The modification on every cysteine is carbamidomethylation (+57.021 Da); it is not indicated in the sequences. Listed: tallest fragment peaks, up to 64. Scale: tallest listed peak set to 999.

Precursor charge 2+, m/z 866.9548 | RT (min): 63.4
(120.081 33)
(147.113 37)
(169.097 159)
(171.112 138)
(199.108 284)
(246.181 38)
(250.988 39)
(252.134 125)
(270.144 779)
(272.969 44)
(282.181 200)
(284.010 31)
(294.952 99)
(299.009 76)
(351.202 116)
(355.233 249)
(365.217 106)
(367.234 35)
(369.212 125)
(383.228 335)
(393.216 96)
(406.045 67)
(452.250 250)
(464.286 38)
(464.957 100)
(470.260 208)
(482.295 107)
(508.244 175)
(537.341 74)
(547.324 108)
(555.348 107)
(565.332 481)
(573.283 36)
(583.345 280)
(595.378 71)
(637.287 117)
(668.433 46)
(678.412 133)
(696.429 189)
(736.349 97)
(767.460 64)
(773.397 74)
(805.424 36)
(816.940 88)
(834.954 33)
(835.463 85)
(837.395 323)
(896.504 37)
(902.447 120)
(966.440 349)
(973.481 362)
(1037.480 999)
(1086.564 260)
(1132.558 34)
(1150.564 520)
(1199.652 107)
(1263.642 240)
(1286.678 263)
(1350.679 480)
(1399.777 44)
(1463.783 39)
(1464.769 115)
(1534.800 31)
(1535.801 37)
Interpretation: TPALSLIAETVEDM[Oxidation]VK (0.99)
Calculated mass: 1731.8965 Da
Bonds covered: 14 of 15
From protein: Mediator of RNA polymerase II transcription subunit 1 (MED1, Q15648)
Organism: Homo sapiens
Observed mass: 1731.895 Da
Residues whose order the peaks leave open: T1-P2
Explained peaks: 147.113 [y1] | 169.097 [internal PA] | 171.112 [a2] | 199.108 [b2] | 246.181 [y2] | 252.134 [b3-H2O] | 270.144 [b3] | 282.181 [internal PAL] | 355.233 [a4] | 365.217 [b4-H2O] | 369.212 [internal PALS] | 383.228 [b4] | 393.216 [y3] | 452.250 [b5-H2O] | 470.260 [b5] | 482.295 [internal PALSL] | 508.244 [y4] | 555.348 [a6] | 565.332 [b6-H2O] | 573.283 [y5-CH4SO] | 583.345 [b6] | 595.378 [internal PALSLI] | 637.287 [y5] | 668.433 [a7] | 678.412 [b7-H2O] | 696.429 [b7] | 736.349 [y6] | 767.460 [b8] | 773.397 [y7-CH4SO] | 834.954 [precursor-CH4SO(2+)] | 837.395 [y7] | 896.504 [b9] | 902.447 [y8-CH4SO] | 966.440 [y8] | 973.481 [y9-CH4SO] | 1037.480 [y9] | 1086.564 [y10-CH4SO] | 1132.558 [y10-H2O] | 1150.564 [y10] | 1199.652 [y11-CH4SO] | 1263.642 [y11] | 1286.678 [y12-CH4SO] | 1350.679 [y12] | 1534.800 [y14] | 1535.801 [y14 13C]

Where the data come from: This sample is of Homo sapiens origin. How were the ions fragmented? By HCD.